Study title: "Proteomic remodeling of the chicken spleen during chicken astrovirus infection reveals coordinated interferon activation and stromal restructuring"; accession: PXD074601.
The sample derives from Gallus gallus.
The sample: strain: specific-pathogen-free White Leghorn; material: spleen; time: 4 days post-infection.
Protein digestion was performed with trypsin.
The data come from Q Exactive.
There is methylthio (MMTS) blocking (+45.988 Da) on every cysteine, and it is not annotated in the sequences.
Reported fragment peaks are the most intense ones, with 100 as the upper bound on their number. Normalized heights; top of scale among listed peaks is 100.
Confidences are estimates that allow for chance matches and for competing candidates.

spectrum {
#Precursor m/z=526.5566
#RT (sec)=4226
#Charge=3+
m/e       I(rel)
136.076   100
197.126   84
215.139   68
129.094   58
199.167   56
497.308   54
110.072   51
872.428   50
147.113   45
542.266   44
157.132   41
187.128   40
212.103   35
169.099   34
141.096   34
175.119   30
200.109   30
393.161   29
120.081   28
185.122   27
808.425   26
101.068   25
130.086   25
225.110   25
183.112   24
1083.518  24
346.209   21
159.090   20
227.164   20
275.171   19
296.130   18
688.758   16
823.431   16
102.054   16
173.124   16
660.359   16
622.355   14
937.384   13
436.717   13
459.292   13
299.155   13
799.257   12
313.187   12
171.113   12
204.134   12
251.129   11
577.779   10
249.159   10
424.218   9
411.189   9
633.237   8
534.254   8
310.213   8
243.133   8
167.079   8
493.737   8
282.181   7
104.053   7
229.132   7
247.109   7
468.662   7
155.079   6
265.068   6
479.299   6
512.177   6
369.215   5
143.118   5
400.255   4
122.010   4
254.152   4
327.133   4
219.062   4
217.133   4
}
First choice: IAQLESHCQEPCK - very high, 98%
PTMs: only the fixed ones | Molecular formula: C63H104N18O21S4 | Precursor mass error: -1.7 ppm | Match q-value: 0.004 | Measured neutral mass: 1576.648 Da
What each peak is:
102.05 → imm E
110.07 → imm H
130.09 → y1-NH3
147.11 → y1
157.13 → a2
313.19 → b3
393.16 → y3
468.66 → y7 2+
512.18 → y8 2+
633.24 → y10 2+
688.76 → y11-NH3 2+
799.26 → y6